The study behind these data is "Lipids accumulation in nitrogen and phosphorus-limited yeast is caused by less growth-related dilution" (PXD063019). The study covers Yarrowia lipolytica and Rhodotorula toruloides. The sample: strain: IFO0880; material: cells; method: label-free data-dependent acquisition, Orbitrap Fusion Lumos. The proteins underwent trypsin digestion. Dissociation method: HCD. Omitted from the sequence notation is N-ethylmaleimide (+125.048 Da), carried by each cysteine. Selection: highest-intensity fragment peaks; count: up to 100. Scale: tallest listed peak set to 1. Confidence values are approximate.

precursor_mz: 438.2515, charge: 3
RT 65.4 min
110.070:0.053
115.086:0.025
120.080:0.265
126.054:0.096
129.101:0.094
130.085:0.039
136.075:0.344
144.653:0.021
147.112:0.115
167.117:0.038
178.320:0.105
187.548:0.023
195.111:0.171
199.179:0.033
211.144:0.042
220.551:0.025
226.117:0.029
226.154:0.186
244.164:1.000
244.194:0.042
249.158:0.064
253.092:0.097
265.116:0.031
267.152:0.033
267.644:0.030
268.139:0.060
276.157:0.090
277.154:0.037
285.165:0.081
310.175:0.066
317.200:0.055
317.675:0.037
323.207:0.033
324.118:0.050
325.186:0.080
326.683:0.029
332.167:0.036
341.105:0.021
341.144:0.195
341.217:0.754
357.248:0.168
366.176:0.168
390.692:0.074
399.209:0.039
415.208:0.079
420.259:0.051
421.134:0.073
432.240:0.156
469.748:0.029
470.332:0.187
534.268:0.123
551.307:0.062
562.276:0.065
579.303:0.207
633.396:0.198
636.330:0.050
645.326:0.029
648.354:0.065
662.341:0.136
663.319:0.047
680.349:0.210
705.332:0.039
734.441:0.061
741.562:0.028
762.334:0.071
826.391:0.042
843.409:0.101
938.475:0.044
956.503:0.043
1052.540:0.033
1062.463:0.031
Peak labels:
F immonium	120.080
y1-H2O	129.101
y1-NH3	130.085
Y immonium	136.075
y1	147.112
int LP	211.144
y2-H2O	226.154
y2	244.164
int YL-CO	249.158
int TY	265.116
b2-H2O	267.152
b2-NH3	268.139
int YL	277.154
b2	285.165
y5++	317.200
b5-NH3++	332.167
y3	357.248
b3-NH3	415.208
b7-H2O++	469.748
y4	470.332
a4	551.307
b4-NH3	562.276
b4	579.303
y5	633.396
b5-H2O	662.341
b5-NH3	663.319
b5	680.349
y6	734.441
b6-NH3	826.391
b6	843.409
b7-H2O	938.475
b7	956.503
b8-NH3	1052.540
Candidates:
  QRFFTYLLPK (prob. 99%)
Modified residues: none
Precursor mass error: -1.0 ppm
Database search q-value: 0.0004
Precursor neutral mass: 1311.733 Da